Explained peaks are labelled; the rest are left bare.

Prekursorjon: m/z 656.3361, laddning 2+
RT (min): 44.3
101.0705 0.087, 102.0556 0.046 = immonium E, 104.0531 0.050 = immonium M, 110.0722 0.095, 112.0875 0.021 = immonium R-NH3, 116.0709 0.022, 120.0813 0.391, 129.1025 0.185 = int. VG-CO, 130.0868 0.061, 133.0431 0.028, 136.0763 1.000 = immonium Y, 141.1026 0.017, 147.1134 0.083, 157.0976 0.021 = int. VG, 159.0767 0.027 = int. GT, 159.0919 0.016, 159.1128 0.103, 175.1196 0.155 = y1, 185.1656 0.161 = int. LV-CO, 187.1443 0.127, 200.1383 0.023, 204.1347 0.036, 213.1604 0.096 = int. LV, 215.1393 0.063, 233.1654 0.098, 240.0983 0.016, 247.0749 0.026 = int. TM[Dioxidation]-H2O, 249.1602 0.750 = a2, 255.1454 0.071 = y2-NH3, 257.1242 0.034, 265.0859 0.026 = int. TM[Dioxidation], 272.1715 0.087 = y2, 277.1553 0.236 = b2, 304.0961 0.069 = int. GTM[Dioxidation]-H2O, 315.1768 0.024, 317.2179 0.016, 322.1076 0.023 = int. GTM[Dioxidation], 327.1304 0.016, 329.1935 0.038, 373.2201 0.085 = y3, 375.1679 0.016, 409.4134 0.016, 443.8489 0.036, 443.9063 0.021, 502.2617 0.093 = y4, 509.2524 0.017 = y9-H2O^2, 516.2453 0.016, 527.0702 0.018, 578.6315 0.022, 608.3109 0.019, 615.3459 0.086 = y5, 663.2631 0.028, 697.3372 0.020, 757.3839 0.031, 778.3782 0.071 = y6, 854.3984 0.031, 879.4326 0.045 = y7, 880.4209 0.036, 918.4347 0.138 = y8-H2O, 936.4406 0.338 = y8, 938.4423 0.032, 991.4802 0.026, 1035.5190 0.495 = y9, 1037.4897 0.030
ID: YLVGTM[Dioxidation]IETPR (0.90)
Chemical formula: C57H94N14O19S; Monoisotopic mass: 1310.6540 Da; Precursor error: +2.7 ppm; Intensity explained: 71%; Bond coverage: 9 of 10; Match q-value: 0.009; Source protein: Pyruvate, phosphate dikinase (HMPREF9195_01459, A0AA87NQM2); Neutral mass: 1310.658 Da; Order not shown by the fragments: Y1-L2

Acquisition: Enzyme: trypsin. Acquisition was done on Q Exactive.